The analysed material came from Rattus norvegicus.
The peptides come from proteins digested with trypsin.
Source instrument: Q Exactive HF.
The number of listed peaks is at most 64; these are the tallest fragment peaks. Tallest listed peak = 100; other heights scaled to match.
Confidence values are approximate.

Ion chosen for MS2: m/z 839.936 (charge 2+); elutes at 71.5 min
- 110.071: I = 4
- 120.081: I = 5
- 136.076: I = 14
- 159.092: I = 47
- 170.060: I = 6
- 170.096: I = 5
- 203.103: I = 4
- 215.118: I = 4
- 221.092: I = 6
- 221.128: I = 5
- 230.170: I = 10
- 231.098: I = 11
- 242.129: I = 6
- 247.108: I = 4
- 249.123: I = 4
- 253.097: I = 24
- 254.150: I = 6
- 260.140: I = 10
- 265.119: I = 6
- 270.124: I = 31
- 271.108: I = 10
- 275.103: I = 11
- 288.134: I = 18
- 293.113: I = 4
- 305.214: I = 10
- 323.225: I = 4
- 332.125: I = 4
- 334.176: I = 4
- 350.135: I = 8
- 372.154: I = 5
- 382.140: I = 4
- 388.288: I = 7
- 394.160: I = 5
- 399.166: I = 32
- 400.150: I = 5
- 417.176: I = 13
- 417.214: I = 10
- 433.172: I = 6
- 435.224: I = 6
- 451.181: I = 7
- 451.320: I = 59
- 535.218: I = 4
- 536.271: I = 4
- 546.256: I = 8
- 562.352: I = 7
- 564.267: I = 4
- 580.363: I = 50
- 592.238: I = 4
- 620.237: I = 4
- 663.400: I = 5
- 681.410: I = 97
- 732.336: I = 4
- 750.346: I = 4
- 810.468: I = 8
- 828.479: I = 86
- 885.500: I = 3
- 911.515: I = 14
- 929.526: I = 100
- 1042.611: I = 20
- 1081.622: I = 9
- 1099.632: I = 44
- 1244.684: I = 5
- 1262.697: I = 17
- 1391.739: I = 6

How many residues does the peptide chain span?
It contains 11 residues.

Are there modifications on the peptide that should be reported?
Affirmative: a TMTpro tag on K11.

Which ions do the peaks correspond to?
120.081 = immonium F, 136.076 = immonium Y, 159.092 = immonium W, 203.103 = int. TE-28, 221.092 = int. YG, 221.128 = int. TF-28, 231.098 = int. TE, 249.123 = int. TF, 260.140 = a2, 265.119 = int. EY-28, 270.124 = b2-18, 275.103 = int. EY-18, 288.134 = b2, 293.113 = int. EY, 305.214 = intact tag, 332.125 = int. EYG-18, 334.176 = int. YGL, 350.135 = int. EYG, 394.160 = int. TEY, 399.166 = b3-18, 417.176 = b3, 435.224 = int. YGLT, 451.181 = int. TEYG, 451.320 = y1, 562.352 = y2-18, 580.363 = y2, 663.400 = y3-18, 681.410 = y3, 732.336 = b6-18, 750.346 = b6, 810.468 = y4-18, 828.479 = y4, 911.515 = y5-18, 929.526 = y5, 1042.611 = y6, 1081.622 = y7-18, 1099.632 = y7, 1244.684 = y8-18, 1262.697 = y8, 1391.739 = y9

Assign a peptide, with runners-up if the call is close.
{"WTEYGLTFTEK[+304.2071]": 0.99}